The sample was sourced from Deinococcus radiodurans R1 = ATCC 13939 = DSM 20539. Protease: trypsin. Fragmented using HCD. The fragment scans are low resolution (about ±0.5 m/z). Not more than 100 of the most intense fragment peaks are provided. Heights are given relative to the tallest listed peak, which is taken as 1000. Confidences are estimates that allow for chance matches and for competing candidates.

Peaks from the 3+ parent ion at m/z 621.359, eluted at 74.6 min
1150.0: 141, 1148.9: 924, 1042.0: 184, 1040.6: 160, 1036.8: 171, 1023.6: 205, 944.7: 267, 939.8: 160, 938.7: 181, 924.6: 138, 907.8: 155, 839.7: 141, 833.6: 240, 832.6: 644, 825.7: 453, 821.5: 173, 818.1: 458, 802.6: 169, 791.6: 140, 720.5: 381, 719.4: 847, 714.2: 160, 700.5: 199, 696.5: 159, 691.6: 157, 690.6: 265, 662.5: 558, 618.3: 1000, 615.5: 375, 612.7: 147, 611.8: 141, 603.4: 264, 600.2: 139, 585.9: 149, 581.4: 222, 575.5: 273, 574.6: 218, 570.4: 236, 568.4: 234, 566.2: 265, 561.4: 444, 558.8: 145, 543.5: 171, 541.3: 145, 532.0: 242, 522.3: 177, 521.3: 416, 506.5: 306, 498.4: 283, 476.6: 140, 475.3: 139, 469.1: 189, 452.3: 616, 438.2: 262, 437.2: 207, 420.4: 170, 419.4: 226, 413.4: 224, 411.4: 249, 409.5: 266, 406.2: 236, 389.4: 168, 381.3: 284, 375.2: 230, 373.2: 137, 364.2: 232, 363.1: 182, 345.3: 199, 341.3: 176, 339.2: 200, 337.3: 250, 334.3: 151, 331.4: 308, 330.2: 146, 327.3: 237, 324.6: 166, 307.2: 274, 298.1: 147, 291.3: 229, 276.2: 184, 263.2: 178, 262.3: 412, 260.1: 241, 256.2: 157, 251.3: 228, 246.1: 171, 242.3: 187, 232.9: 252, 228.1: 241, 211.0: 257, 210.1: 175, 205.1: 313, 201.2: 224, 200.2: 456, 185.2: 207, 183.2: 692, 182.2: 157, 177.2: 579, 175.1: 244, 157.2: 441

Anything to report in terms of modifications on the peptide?
Negative.

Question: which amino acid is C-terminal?
K, that is, lysine.

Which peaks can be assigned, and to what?
276.2	y2 +EK
389.4	y3 +L
561.4	y5 +TA
662.5	y6 +T
825.7	y7 +Y
938.7	y8 +L
1148.9	y10 +PL
818.1	y15++
228.1	b2 +QV
924.6	b9
543.5	y5-H2O
568.4	b6-H2O
200.2	a2
615.5	parent-H2O+++
1150.0	y10 13C

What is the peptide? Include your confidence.
QVGSTIKPLLYTTALEK - 98%